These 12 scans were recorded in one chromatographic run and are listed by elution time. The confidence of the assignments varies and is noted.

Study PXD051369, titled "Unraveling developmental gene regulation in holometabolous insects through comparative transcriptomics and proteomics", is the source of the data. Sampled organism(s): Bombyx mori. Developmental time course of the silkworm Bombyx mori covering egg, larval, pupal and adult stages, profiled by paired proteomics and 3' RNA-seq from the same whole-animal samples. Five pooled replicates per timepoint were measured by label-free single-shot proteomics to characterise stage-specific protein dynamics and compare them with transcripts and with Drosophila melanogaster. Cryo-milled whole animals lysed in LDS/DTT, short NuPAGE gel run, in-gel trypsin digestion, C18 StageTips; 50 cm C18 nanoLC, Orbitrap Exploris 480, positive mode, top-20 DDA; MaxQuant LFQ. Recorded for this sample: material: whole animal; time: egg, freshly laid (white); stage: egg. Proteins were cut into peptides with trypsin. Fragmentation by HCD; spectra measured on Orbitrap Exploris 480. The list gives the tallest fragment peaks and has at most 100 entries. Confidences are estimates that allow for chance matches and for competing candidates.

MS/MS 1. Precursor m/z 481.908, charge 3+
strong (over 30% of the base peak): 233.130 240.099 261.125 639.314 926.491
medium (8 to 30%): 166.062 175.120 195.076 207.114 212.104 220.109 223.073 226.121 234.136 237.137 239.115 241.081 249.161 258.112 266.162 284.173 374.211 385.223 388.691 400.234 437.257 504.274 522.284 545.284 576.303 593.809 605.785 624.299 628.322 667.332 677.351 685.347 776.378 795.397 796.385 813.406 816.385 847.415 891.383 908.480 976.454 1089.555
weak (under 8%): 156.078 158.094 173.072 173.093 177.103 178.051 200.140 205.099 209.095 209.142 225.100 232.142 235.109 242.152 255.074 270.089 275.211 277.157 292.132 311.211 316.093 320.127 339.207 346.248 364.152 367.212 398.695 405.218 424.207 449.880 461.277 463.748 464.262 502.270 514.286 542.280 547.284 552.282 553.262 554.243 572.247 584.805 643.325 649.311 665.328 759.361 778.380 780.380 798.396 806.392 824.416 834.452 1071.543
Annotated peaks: none
Peptide call: not identified

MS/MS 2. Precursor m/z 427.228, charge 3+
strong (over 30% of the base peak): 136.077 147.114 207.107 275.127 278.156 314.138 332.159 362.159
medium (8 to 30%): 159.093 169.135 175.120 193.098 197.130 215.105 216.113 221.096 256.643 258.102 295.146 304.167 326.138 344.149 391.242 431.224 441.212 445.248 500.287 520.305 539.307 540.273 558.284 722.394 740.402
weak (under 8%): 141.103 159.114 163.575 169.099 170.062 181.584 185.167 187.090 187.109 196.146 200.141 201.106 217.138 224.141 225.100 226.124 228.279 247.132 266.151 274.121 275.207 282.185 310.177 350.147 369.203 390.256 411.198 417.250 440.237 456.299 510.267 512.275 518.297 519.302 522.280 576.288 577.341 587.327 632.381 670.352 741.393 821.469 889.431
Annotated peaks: none
Peptide call: not identified

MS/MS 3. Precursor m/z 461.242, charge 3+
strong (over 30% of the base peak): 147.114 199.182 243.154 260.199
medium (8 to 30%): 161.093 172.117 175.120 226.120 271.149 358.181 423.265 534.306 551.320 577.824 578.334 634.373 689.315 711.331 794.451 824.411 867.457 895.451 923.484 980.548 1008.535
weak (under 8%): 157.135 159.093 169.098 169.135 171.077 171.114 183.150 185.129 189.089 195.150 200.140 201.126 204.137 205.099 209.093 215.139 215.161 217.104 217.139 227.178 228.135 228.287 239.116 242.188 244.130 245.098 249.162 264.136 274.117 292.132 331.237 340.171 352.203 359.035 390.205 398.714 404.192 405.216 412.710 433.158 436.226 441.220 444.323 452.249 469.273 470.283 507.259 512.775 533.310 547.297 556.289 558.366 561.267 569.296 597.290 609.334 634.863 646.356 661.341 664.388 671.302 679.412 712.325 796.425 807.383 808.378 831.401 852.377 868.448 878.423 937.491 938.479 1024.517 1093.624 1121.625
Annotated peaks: 147.11: y(1)+ +K, 260.20: y(2)+ +L, 423.27: y(3)+ +Y, 551.32: y(4)+ +Q, 679.41: y(5)+ +K, 794.45: y(6)+ +D, 923.48: y(7)+ +E, 1024.52: y(8)+ +T, 512.78: y(8)++, 556.29: y(9)++ +S, 271.15: b(2)+ +(+26.02)-IM, 358.18: b(3)+ +S, 831.40: b(7)+, 242.19: y(2)-H2O+, 533.31: y(4)-H2O+, 534.31: y(4)-NH3+, 340.17: b(3)-H2O+, 441.22: b(4)-H2O+, 243.15: a(2)+, 405.22: internal-QYL, 433.16: internal-STED
Peptide call: (+26.02)-IMSTEDKQYLK
ID confidence: 85%
Share of listed intensity explained: 41%

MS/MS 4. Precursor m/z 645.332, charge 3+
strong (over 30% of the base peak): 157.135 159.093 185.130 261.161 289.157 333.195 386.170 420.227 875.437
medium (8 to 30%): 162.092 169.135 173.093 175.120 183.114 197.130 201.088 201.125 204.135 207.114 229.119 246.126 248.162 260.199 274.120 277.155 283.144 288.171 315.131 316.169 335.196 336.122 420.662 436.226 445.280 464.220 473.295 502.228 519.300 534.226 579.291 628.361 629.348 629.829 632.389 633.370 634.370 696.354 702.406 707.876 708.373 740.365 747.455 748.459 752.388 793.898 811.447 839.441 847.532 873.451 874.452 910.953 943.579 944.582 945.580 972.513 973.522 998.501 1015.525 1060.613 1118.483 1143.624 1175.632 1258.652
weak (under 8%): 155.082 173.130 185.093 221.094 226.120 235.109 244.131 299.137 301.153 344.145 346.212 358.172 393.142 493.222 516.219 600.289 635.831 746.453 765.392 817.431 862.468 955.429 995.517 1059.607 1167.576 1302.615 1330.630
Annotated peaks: 333.20: y(2)+ +WK, 420.23: y(3)+ +S, 519.30: y(4)+ +V, 632.39: y(5)+ +L, 862.47: y(7)+ +TE, 1015.53: y(8)+ +H(+15.99), 1143.62: y(9)+ +K, 1258.65: y(10)+ +D, 629.83: y(10)++, 707.88: y(12)++ +GV, 765.39: y(13)++ +D, 793.90: y(14)++ +G, 875.44: y(15)++ +Y, 910.95: y(16)++ +A, 185.13: b(2)+ +IA, 1302.62: b(12)+, 316.17: y(2)-NH3+, 998.50: y(8)-NH3+, 502.23: b(5)-H2O+, 157.14: a(2)+, 336.12: internal-YGD, 393.14: internal-YGDG, 159.09: W immonium, 708.37: y(12)++ M+1
Peptide call: IAYGDGVDKH(+15.99)TELVSWK
ID confidence: 75%

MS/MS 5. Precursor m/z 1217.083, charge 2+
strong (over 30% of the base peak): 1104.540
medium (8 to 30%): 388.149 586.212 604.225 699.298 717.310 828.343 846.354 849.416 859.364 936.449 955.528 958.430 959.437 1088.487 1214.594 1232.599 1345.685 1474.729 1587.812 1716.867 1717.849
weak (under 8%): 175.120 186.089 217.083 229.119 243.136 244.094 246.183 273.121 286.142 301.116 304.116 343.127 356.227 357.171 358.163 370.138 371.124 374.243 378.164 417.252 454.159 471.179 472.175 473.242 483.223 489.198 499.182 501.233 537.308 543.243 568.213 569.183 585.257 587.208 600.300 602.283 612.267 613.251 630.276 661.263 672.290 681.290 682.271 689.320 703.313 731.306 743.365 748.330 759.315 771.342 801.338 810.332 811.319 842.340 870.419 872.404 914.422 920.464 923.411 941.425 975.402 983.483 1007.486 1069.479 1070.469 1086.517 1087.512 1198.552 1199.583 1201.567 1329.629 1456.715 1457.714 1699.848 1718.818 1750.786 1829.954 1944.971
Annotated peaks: 246.18: y(2)+ +VK, 374.24: y(3)+ +Q, 537.31: y(4)+ +Y, 849.42: y(8)+, 936.45: y(9)+ +S, 1007.49: y(10)+ +A, 1104.54: y(11)+ +P, 1232.60: y(12)+ +Q, 1345.69: y(13)+ +I, 1474.73: y(14)+ +E, 1587.81: y(15)+ +I, 1716.87: y(16)+ +E, 1829.95: y(17)+ +L, 1944.97: y(18)+ +D, 217.08: b(2)+ +SE, 304.12: b(3)+ +S, 489.20: b(5)+ +GQ, 604.23: b(6)+ +D, 717.31: b(7)+ +L, 846.35: b(8)+ +E, 959.44: b(9)+ +I, 1088.49: b(10)+ +E, 1201.57: b(11)+ +I, 1329.63: b(12)+ +Q, 1087.51: y(11)-NH3+, 1214.59: y(12)-H2O+, 1456.72: y(14)-H2O+, 1457.71: y(14)-NH3+, 343.13: b(4)-H2O+, 472.18: b(5)-NH3+, 586.21: b(6)-H2O+, 699.30: b(7)-H2O+, 828.34: b(8)-H2O+, 941.43: b(9)-H2O+, 1070.47: b(10)-H2O+, 689.32: a(7)+, 186.09: internal-GQ, 229.12: internal-DL, 243.14: internal-LE, 244.09: internal-QD, 273.12: internal-SGQ, 301.12: internal-GQD, 358.16: internal-DLE, 388.15: internal-SGQD
Peptide call: SESGQDLEIEIQPASGD(-18.01)SAYQVK
ID confidence: 55%
Runners-up: SESGQDLEIEIQPASGDS(-18.01)AYQVK (30%)

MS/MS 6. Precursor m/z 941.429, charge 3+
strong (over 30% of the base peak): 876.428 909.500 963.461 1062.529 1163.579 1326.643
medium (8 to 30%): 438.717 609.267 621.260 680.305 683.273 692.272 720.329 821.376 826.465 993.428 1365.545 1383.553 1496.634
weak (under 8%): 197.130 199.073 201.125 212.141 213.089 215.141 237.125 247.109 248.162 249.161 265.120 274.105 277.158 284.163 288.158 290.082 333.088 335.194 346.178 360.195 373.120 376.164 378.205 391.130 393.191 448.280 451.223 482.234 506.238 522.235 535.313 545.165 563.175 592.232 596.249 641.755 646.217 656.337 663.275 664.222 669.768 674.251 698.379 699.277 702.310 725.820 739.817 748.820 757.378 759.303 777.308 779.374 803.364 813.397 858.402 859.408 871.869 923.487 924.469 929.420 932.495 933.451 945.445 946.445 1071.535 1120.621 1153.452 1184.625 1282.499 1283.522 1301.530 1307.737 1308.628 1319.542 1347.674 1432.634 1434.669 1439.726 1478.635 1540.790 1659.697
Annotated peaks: 393.19: y(2)+ +W(+31.99)R, 522.24: y(3)+ +E, 609.27: y(4)+ +S, 680.31: y(5)+ +A, 779.37: y(6)+ +V, 876.43: y(7)+ +P, 438.72: y(7)++, 963.46: y(8)+ +S, 482.23: y(8)++, 1062.53: y(9)+ +V, 1163.58: y(10)+ +T, 1326.64: y(11)+ +Y, 1439.73: y(12)+ +L, 621.26: b(5)+, 720.33: b(6)+ +V, 821.38: b(7)+ +T, 993.43: b(9)+ +GD, 1153.45: b(10)+ +C(+57.02), 1282.50: b(11)+ +E, 641.76: b(11)++, 1383.55: b(12)+ +T, 692.27: b(12)++, 1496.63: b(13)+ +L, 748.82: b(13)++, 1659.70: b(14)+ +Y, 376.16: y(2)-NH3+, 663.28: y(5)-NH3+, 859.41: y(7)-NH3+, 945.45: y(8)-H2O+, 1308.63: y(11)-H2O+, 212.14: b(2)-CH4SO+, 757.38: b(7)-CH4SO+, 803.36: b(7)-H2O+, 1365.55: b(12)-H2O+, 683.27: b(12)-H2O++, 1432.63: b(13)-CH4SO+, 1478.64: b(13)-H2O+, 739.82: b(13)-H2O++, 871.87: b(15)-H2O++, 197.13: internal-PV, 201.13: internal-VT, 215.14: internal-TL, 237.13: internal-YT-CO, 247.11: internal-YT-H2O, 249.16: internal-LY-CO, 265.12: internal-YT, 274.11: internal-TGD, 277.16: internal-LY, 284.16: internal-VSP, 288.16: internal-TVS, 290.08: internal-C(+57.02)E, 333.09: internal-GDC(+57.02), 360.20: internal-TLY-H2O, 373.12: internal-C(+57.02)ET-H2O, 378.21: internal-TLY, 391.13: internal-C(+57.02)ET, 451.22: internal-YTVS, 702.31: internal-PVASEW(+31.99), 946.45: y(8)-H2O+ M+1
Peptide call: KM(+15.99)ETDVTGDC(+57.02)ETLYTVSPVASEW(+31.99)R
ID confidence: 90%
Share of listed intensity explained: 78%

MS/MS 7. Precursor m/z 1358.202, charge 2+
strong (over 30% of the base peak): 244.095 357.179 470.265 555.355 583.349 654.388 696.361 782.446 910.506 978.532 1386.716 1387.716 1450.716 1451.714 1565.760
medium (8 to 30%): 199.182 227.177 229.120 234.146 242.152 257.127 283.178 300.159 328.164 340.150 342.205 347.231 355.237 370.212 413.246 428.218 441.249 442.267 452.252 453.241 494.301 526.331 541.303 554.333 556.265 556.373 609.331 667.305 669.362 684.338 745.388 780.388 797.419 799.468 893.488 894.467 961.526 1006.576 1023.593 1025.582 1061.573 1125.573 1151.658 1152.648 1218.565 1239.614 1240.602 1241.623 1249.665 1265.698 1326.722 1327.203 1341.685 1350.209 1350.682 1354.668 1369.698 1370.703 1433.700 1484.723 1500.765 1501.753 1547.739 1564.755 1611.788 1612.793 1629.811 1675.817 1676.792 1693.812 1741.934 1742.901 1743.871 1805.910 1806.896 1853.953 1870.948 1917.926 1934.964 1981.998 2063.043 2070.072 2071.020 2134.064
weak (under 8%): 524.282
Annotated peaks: 234.15: y(2)+ +SK, 347.23: y(3)+ +L, 494.30: y(4)+ +F, 609.33: y(5)+ +D, 696.36: y(6)+ +S, 978.53: y(8)+ +PK(+57.02), 1125.57: y(9)+ +M(+15.99), 1239.61: y(10)+ +N, 1450.72: y(12)+ +PN, 1564.76: y(13)+ +N, 1805.91: y(15)+ +LQ, 227.18: b(2)+ +IL, 355.24: b(3)+ +Q, 470.27: b(4)+ +D, 583.35: b(5)+ +I, 654.39: b(6)+ +A, 782.45: b(7)+ +Q, 910.51: b(8)+ +Q, 1023.59: b(9)+ +L, 1151.66: b(10)+ +Q, 1265.70: b(11)+ +N, 1241.62: b(21)++, 1061.57: y(9)-CH4SO+, 1386.72: y(12)-CH4SO+, 1500.77: y(13)-CH4SO+, 1547.74: y(13)-NH3+, 452.25: b(4)-H2O+, 453.24: b(4)-NH3+, 893.49: b(8)-NH3+, 199.18: a(2)+, 442.27: a(4)+, 555.36: a(5)+, 300.16: internal-DIA, 328.16: internal-AQQ, 357.18: internal-LQD, 370.21: internal-QQL, 428.22: internal-QDIA, 441.25: internal-IAQQ, 1387.72: y(12)-CH4SO+ M+1, 1451.71: y(12)+ M+1, 1565.76: y(13)+ M+1
Peptide call: ILQDIAQQLQNPNNM(+15.99)PK(+57.02)SDFLSK
ID confidence: 75%

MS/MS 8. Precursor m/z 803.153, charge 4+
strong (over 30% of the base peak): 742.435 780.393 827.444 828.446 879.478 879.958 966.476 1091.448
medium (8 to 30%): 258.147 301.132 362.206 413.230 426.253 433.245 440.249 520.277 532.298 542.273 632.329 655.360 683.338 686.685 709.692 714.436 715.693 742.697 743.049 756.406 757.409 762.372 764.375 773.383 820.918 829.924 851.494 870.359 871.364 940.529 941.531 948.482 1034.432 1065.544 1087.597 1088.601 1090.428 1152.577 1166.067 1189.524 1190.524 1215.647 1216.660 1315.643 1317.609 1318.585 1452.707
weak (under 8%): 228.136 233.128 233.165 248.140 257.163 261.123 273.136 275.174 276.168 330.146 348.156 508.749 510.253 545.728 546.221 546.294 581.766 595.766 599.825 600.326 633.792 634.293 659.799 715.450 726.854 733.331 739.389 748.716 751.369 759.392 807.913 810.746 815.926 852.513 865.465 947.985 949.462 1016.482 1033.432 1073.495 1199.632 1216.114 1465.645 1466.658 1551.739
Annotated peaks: 275.17: y(2)+ +QK, 362.21: y(3)+ +S, 433.25: y(4)+ +A, 520.28: y(5)+ +S, 683.34: y(6)+ +Y, 780.39: y(7)+ +P, 966.48: y(8)+ +W, 1065.54: y(9)+ +V, 1152.58: y(10)+ +S, 1315.64: y(11)+ +Y, 1452.71: y(12)+ +H, 726.85: y(12)++, 1166.07: y(20)++, 532.30: b(4)+, 742.44: b(6)+ +PL, 440.25: b(7)++ +H, 546.29: b(9)++ +PD, 773.38: b(13)++, 829.92: b(14)++ +L, 947.99: b(16)++ +VH, 632.33: b(16)+++, 686.69: b(17)+++ +Y, 715.69: b(18)+++ +S, 748.72: b(19)+++ +V, 810.75: b(20)+++ +W, 257.16: y(2)-H2O+, 258.15: y(2)-NH3+, 764.38: b(13)-H2O++, 820.92: b(14)-H2O++, 714.44: a(6)+, 233.13: internal-PY-CO, 261.12: internal-PY, 273.14: internal-HY-CO, 301.13: internal-HY, 330.15: internal-PYS-H2O, 348.16: internal-PYS, 634.29: internal-PYSASQ, 948.48: b(16)++ M+1
Peptide call: FRVEPLHPDQD(-18.01)QTLVHYSVWPYSASQK
ID confidence: 45%
Runners-up: FRVEPLHPDQDQT(-18.01)LVHYSVWPYSASQK (30%); FRVEPLHPD(-18.01)QDQTLVHYSVWPYSASQK (10%)

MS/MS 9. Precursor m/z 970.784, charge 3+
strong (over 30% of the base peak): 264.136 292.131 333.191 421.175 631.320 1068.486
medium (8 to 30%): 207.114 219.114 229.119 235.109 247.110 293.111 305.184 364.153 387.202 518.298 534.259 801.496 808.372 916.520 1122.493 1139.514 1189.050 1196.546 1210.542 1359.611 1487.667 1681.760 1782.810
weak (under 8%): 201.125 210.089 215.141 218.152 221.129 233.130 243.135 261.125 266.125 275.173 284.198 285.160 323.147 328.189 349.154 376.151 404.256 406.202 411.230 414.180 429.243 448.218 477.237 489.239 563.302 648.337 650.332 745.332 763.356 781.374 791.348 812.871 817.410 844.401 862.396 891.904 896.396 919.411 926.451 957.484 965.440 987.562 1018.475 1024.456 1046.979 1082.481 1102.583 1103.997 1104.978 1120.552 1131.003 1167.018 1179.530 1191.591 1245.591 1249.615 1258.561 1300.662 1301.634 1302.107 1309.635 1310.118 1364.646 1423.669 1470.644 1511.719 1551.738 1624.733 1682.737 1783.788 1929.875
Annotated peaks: 333.19: y(3)+ +GTR, 448.22: y(4)+ +D, 648.34: y(6)+ +SI, 808.37: y(7)+ +C(+57.02), 1068.49: y(9)+ +PY, 1196.55: y(10)+ +Q, 1359.61: y(11)+ +Y, 1487.67: y(12)+ +Q, 1624.73: y(13)+ +H, 812.87: y(13)++, 1681.76: y(14)+ +G, 1782.81: y(15)+ +T, 891.90: y(15)++, 1929.88: y(16)+ +F, 965.44: y(16)++, 1046.98: y(17)++ +Y, 1104.00: y(18)++ +N, 1139.51: y(19)++ +A, 1189.05: y(20)++ +V, 1245.59: y(21)++ +L, 1310.12: y(22)++ +E, 292.13: b(2)+ +(+57.02)-AY, 421.18: b(3)+ +E, 534.26: b(4)+ +L, 1423.67: b(12)+, 1551.74: b(13)+ +Q, 791.35: y(7)-NH3+, 1179.53: y(10)-NH3+, 1470.64: y(12)-NH3+, 1131.00: y(19)-NH3++, 1167.02: b(19)-NH3++, 264.14: a(2)+, 201.13: internal-SI, 215.14: internal-EL-CO, 229.12: internal-ID, 233.13: internal-PY-CO, 243.14: internal-EL, 261.13: internal-PY, 266.13: internal-HQ, 284.20: internal-LVA, 285.16: internal-VAN, 323.15: internal-GHQ, 349.15: internal-ANY, 406.20: internal-YEL
Peptide call: (+57.02)-AYELVANYFTGHQYQPYC(+57.02)SIDGTR
ID confidence: 65%

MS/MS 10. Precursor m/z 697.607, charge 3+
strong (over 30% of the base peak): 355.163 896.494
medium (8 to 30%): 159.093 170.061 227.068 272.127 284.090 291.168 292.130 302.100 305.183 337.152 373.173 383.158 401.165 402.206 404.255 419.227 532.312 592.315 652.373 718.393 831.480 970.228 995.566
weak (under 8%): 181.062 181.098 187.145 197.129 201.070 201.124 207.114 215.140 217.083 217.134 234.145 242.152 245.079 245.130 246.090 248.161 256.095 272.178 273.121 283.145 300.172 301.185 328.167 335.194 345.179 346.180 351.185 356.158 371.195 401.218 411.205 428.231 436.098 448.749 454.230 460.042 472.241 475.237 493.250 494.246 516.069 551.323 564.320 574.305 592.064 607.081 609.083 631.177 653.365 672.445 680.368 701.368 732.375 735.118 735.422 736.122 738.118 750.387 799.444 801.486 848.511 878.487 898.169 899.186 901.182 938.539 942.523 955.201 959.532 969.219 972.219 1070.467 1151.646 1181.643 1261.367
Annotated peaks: 234.15: y(2)+ +SK, 291.17: y(3)+ +G, 419.23: y(4)+ +Q, 532.31: y(5)+ +L, 718.39: y(6)+ +W, 831.48: y(7)+ +L, 959.53: y(8)+ +Q, 246.09: b(2)+ +MN, 735.12: b(5)+ +C(+57.02)M(+15.99)E(+52.91), 898.17: b(6)+ +Y, 969.22: b(7)+ +A, 401.22: y(4)-H2O+, 402.21: y(4)-NH3+, 701.37: y(6)-NH3+, 351.19: y(6)-NH3++, 942.52: y(8)-NH3+, 273.12: internal-QGS, 428.23: internal-QLW, 159.09: W immonium
Peptide call: MNC(+57.02)M(+15.99)EYAYQLWLQGSK plus an iron(III) ion in place of three protons (+52.911 Da), site not determined
ID confidence: 85%
Runners-up: M(+15.99)NC(+57.02)MEYAYQLWLQGSK with an iron(III) ion in place of three protons (+52.911 Da); the site is not settled (5%)

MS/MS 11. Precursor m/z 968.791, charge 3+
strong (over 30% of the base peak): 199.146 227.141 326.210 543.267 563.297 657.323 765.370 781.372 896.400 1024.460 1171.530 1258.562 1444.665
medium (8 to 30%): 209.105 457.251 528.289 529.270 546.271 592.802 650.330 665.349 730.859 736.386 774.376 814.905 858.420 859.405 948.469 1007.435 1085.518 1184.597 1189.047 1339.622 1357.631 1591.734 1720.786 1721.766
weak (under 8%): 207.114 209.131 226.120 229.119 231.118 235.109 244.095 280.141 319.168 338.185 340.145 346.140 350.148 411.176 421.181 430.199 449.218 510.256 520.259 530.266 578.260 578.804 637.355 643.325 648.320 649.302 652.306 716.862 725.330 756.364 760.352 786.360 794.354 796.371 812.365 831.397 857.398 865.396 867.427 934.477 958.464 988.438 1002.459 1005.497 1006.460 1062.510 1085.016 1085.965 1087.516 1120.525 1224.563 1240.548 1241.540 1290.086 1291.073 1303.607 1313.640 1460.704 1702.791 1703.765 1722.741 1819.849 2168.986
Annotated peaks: 338.19: y(2)+ +YR, 563.30: y(4)+ +PQ, 650.33: y(5)+ +S, 781.37: y(6)+ +M, 896.40: y(7)+ +D, 1024.46: y(8)+ +Q, 1171.53: y(9)+ +F, 1258.56: y(10)+ +S, 1357.63: y(11)+ +V, 1444.67: y(12)+ +S, 1591.73: y(13)+ +F, 796.37: y(13)++, 1720.79: y(14)+ +E, 1819.85: y(15)+ +V, 2168.99: y(18)+ +PDH, 1120.53: y(19)++ +A, 1189.05: y(20)++ +H, 1224.56: y(21)++ +A, 1290.09: y(22)++ +M, 1339.62: y(23)++ +V, 227.14: b(2)+ +(+42.01)-AI, 326.21: b(3)+ +V, 457.25: b(4)+ +M, 528.29: b(5)+ +A, 665.35: b(6)+ +H, 736.39: b(7)+ +A, 948.47: b(9)+ +PD, 1085.52: b(10)+ +H, 543.27: b(10)++, 1184.60: b(11)+ +V, 592.80: b(11)++, 1313.64: b(12)+ +E, 657.32: b(12)++, 1460.70: b(13)+ +F, 730.86: b(13)++, 774.38: b(14)++ +S, 867.43: b(16)++ +VS, 1062.51: b(19)++ +FQD, 449.22: y(3)-NH3+, 546.27: y(4)-NH3+, 1007.44: y(8)-NH3+, 1240.55: y(10)-H2O+, 1241.54: y(10)-NH3+, 209.13: b(2)-H2O+, 648.32: b(12)-H2O++, 765.37: b(14)-H2O++, 814.91: b(15)-H2O++, 858.42: b(16)-H2O++, 199.15: a(2)+, 637.36: a(6)+, 207.11: internal-FS-CO, 209.11: internal-AH, 226.12: internal-PQ, 229.12: internal-VE, 231.12: internal-VM, 235.11: internal-FS, 244.10: internal-QD, 280.14: internal-AHA, 340.15: internal-MAH, 350.15: internal-PDH, 578.26: internal-PDHVE, 725.33: internal-PDHVEF
Peptide call: (+42.01)-AIVMAHAPDHVEFSVSFQDMSPQYR
ID confidence: 85%
Share of listed intensity explained: 85%

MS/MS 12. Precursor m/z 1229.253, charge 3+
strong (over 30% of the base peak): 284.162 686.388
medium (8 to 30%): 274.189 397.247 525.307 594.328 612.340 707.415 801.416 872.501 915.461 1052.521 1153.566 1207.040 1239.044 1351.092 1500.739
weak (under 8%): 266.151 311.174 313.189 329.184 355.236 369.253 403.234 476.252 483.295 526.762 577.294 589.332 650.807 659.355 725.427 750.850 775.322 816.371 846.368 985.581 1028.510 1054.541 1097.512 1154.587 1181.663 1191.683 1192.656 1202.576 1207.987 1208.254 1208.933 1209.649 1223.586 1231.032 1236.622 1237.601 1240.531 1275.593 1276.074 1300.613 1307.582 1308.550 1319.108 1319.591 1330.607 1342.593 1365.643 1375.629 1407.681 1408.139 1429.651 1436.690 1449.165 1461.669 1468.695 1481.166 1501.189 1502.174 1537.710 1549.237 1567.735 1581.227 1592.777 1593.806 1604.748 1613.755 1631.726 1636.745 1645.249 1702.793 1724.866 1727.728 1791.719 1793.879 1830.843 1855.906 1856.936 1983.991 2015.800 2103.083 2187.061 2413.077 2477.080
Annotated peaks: 274.19: y(2)+ +VR, 403.23: y(3)+ +E, 589.33: y(5)+ +SV, 686.39: y(6)+ +P, 801.42: y(7)+ +D, 915.46: y(8)+ +N, 1052.52: y(9)+ +H, 526.76: y(9)++, 1153.57: y(10)+ +T, 577.29: y(10)++, 1300.61: y(11)+ +M(+15.99), 650.81: y(11)++, 1429.65: y(12)+ +E, 750.85: y(13)++ +A, 1631.73: y(14)+ +M, 816.37: y(14)++, 1830.84: y(16)+ +QA, 2477.08: y(22)+, 1239.04: y(22)++, 1307.58: y(23)++ +H, 1351.09: y(24)++ +S, 1481.17: y(26)++ +FI, 1537.71: y(27)++ +I, 1581.23: y(28)++ +S, 1645.25: y(29)++ +Q, 284.16: b(3)+ +(+42.01)-VAA, 397.25: b(4)+ +I, 525.31: b(5)+ +Q, 612.34: b(6)+ +S, 725.43: b(7)+ +I, 872.50: b(8)+ +F, 985.58: b(9)+ +I, 1724.87: b(16)+, 1855.91: b(17)+ +M, 1983.99: b(18)+ +Q, 1365.64: y(12)-CH4SO+, 1436.69: y(13)-CH4SO+, 1567.74: y(14)-CH4SO+, 2413.08: y(22)-CH4SO+, 1207.04: y(22)-CH4SO++, 1342.59: y(24)-NH3++, 1449.17: y(26)-CH4SO++, 1636.75: y(29)-NH3++, 266.15: b(3)-H2O+, 594.33: b(6)-H2O+, 707.42: b(7)-H2O+, 1192.66: b(11)-NH3+, 369.25: a(4)+, 1223.59: precursor-NH3+++, 311.17: internal-IQS-H2O, 313.19: internal-AIQ, 329.18: internal-IQS, 476.25: internal-QSIF
Peptide call: (+42.01)-VAAIQSIFISHPTGEMMQAMAEM(+15.99)THNDPSVEVR
ID confidence: 90%
Share of listed intensity explained: 76%